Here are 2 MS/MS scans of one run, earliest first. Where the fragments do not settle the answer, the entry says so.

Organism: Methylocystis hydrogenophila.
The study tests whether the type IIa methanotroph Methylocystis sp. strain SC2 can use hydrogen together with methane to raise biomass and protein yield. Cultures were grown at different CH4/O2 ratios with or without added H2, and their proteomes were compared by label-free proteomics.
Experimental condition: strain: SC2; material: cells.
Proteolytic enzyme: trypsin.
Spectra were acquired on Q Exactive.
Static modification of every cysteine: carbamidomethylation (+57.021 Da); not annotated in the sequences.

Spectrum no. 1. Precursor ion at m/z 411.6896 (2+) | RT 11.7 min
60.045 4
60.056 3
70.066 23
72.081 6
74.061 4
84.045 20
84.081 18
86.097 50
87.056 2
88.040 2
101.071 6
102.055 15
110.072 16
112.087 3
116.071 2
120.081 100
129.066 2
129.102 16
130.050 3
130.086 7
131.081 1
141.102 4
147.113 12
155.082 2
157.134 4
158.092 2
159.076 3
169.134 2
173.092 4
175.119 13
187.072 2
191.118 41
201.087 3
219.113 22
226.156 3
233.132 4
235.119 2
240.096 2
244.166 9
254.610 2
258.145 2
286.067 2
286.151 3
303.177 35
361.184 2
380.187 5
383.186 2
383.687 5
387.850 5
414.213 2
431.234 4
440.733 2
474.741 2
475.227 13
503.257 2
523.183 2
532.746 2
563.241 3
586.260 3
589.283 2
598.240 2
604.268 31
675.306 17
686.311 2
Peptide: FAEGDQR - 90%
Peak assignments:
120.081  immonium F
191.118  a2
303.177  y2
604.268  y5
219.113  b2
84.045  immonium E-H2O
675.306  y6
102.055  immonium E
475.227  y4
175.119  y1
101.071  immonium Q
173.092  internal AE-CO
286.151  y2-NH3
201.087  internal AE
586.260  y5-H2O
112.087  immonium R-NH3
159.076  internal EG-CO
88.040  immonium D
187.072  internal EG
158.092  y1-NH3

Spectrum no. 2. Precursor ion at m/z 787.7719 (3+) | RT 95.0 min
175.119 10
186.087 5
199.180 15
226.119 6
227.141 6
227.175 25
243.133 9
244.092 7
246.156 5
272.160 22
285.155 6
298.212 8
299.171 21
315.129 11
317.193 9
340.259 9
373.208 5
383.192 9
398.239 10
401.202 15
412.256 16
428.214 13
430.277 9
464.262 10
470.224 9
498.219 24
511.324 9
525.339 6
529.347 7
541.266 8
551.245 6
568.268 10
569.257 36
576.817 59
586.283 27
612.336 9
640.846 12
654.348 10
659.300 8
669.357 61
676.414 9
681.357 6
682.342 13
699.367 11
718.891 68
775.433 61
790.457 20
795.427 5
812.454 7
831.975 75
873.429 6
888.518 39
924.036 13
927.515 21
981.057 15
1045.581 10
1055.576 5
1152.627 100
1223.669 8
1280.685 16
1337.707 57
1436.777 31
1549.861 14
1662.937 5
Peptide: no reliable match